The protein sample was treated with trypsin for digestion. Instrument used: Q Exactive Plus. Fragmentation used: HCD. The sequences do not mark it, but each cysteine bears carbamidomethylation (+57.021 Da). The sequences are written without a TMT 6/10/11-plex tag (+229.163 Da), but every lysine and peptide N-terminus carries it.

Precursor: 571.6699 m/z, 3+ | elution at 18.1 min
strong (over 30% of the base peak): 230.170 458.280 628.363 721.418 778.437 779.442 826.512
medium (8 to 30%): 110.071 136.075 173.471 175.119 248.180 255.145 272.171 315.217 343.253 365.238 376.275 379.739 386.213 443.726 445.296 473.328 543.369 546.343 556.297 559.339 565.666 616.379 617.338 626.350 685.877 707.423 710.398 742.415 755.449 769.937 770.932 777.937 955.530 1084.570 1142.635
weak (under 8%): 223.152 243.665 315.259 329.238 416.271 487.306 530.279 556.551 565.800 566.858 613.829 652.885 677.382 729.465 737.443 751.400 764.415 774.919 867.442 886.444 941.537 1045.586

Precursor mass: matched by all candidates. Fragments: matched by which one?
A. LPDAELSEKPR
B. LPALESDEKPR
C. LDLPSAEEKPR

Choice C, LDLPSAEEKPR.

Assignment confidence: 0.99
Fragment assignments: 458.280 = b2; 628.363 = y9++; 230.170 = tag ion; 721.418 = b9++; 1142.635 = y8; 379.739 = y4++; 685.877 = y10++; 175.119 = y1; 315.217 = y3++; 255.145 = y2-NH3; 565.666 = p-H2O+++; 272.171 = y2; 755.449 = b5; 955.530 = b7; 343.253 = b1; 543.369 = a3; 1084.570 = b8; 769.937 = b10++; 737.443 = b5-H2O; 487.306 = EK internal; 315.259 = a1; 1045.586 = y7